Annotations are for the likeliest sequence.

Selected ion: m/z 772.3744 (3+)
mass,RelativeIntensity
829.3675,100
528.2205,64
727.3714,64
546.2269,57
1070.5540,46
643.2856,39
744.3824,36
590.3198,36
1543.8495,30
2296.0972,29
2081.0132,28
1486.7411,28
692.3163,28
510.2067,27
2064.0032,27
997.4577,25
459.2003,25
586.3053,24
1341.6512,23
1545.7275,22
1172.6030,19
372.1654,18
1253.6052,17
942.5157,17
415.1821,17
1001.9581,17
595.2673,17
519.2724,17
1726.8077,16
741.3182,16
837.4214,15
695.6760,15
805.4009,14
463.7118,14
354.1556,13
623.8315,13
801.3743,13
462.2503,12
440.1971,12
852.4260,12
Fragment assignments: 829.3675 [b7+]; 528.2205 [b5-H2O+]; 727.3714 [y7+]; 546.2269 [b5+]; 1070.5540 [y10+]; 643.2856 [b6+]; 590.3198 [y6+]; 2081.0132 [y19+]; 1486.7411 [y14+]; 2064.0032 [y19-NH3+]; 997.4577 [b9+]; 459.2003 [b4+]; 586.3053 [y11++]; 372.1654 [b3+]; 415.1821 [b7++]; 519.2724 [y5+]; 463.7118 [b8++]; 354.1556 [b3-H2O+]; 801.3743 [a7+]; 462.2503 [y9-H2O++]
Best match: YAHSSPWPAFTETIHADSVAK 0.99
Modified residues: none | Formula: C106H151N27O32 | Calculated mass: 2314.1018 Da | Precursor mass error: -0.2 ppm | Matched intensity: 63% | Bond coverage: 13 of 20 | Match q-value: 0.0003 | Source protein: Methionine-R-sulfoxide reductase B1 (MSRB1, Q9NZV6) | Protein positions: 37-57 | Measured neutral mass: 2314.101 Da | Stretches of unproven order: Y1-A2, E12-I14, D17-K21

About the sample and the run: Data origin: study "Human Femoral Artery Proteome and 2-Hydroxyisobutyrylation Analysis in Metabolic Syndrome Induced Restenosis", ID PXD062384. The sample was prepared from Homo sapiens. The protease here was trypsin. Note that the instrument was timsTOF Pro. Fragment m/z values are singly charged equivalents where a charge could be assigned, and as recorded otherwise.